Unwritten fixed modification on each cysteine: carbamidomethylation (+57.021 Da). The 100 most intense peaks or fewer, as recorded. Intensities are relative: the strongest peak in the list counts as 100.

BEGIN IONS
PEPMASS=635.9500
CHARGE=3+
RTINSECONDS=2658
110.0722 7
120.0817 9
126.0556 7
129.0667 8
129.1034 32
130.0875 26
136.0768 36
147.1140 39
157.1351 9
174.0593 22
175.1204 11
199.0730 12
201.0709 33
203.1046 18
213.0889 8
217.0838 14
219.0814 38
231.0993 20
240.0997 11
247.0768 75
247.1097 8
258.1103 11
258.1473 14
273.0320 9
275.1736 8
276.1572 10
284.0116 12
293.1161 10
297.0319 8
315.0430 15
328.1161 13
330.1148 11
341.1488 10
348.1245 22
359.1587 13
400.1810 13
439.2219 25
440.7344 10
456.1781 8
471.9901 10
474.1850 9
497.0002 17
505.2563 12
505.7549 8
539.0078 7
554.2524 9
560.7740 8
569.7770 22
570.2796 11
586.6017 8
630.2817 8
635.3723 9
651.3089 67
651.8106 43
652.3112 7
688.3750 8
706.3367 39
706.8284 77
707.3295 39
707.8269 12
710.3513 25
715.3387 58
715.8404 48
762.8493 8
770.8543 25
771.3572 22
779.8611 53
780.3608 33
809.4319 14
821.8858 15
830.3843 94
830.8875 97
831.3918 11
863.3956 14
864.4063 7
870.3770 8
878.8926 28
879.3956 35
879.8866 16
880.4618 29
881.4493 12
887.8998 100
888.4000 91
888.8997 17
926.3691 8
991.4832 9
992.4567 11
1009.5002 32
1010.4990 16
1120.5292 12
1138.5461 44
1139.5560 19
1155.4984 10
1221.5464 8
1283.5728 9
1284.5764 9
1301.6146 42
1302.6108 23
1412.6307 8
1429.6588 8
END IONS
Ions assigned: 147.1140: y1, 276.1572: y2, 439.2219: y3, 554.2524: y4, 710.3513: y5, 880.4618: y7, 440.7344: y7(2+), 1009.5002: y8, 505.2563: y8(2+), 1138.5461: y9, 569.7770: y9(2+), 1301.6146: y10, 651.3089: y10(2+), 1429.6588: y11, 715.3387: y11(2+), 779.8611: y12(2+), 830.3843: y13(2+), 887.8998: y14(2+), 247.0768: b2, 348.1245: b3, 129.1034: y1-18, 130.0875: y1-17, 258.1473: y2-18, 991.4832: y8-18, 1120.5292: y9-18, 560.7740: y9-18(2+), 1284.5764: y10-17, 706.3367: y11-18(2+), 706.8284: y11-17(2+), 770.8543: y12-18(2+), 878.8926: y14-18(2+), 330.1148: b3-18, 219.0814: a2, 199.0730: internal-DT-18, 203.1046: internal-TE-28, 213.0889: internal-TE-18, 217.0838: internal-DT, 231.0993: internal-TE, 240.0997: internal-EQ-18, 258.1103: internal-EQ, 293.1161: internal-YE, 341.1488: internal-TEQ-18, 359.1587: internal-TEQ, 474.1850: internal-DTEQ, 136.0768: immonium Y, 505.7549: y8(2+)+i, 570.2796: y9(2+)+i, 651.8106: y10(2+)+i, 652.3112: y10(2+)+2i, 707.3295: y11-17(2+)+i, 707.8269: y11-17(2+)+2i, 715.8404: y11(2+)+i, 771.3572: y12-18(2+)+i, 780.3608: y12(2+)+i, 830.8875: y13(2+)+i, 831.3918: y13(2+)+2i, 879.3956: y14-18(2+)+i, 888.4000: y14(2+)+i, 888.8997: y14(2+)+2i, 1010.4990: y8+i, 1139.5560: y9+i, 1302.6108: y10+i
Proposed sequence: MDTEQYEEAVRDYEK
Confidence in the match: 99%
Mods: none | Chemical formula: C80H120N20O32S | Precursor mass error: +9.6 ppm | Backbone bonds with an ion: 13 of 14 | Organism: Homo sapiens | Precursor neutral mass: 1904.828 Da | Order not fixed by the main ion series: A9-V10

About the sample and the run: In terms of species, the sample is from Homo sapiens. MS/MS fragmentation: HCD.